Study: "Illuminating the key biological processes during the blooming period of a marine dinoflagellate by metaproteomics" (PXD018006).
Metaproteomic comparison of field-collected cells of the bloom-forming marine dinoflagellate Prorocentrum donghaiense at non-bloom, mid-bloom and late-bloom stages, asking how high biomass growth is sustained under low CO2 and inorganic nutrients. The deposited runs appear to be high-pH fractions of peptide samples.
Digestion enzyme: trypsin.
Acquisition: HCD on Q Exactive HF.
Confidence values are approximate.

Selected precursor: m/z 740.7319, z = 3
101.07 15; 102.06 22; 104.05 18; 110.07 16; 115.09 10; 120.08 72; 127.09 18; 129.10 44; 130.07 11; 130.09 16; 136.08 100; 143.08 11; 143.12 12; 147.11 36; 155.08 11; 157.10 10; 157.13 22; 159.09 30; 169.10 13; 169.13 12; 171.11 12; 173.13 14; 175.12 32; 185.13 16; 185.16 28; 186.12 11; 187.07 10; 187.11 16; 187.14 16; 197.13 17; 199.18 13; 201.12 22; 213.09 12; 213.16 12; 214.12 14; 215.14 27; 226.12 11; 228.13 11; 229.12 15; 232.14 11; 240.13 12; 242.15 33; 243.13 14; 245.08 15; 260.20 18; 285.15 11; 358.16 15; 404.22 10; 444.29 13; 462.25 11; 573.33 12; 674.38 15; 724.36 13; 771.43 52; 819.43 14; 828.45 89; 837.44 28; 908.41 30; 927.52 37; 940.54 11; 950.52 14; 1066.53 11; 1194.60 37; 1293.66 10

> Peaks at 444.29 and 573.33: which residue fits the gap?
The residue mass of glutamate (E) is 129.04, which matches the gap of 129.04.

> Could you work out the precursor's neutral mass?
Take the m/z, subtract 1.00728, multiply what remains by 3, and you get 2219.174 Da.

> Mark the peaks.
y1 = 175.12, y2 = 232.14, y4 = 444.29, y5 = 573.33, y6 = 674.38, y7 = 771.43, y8 = 828.45, y9 = 927.52, b2 = 215.14, b7 = 724.36, b8 = 837.44, b9 = 950.52, b11 = 1194.60, b12 = 1293.66, b2-H2O = 197.13, b8-H2O = 819.43, a2 = 187.14, int LED = 358.16, immonium E = 102.06, immonium H = 110.07

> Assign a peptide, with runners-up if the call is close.
LTAVHDSILEDVVGPTEIVGR
How sure: high, 99%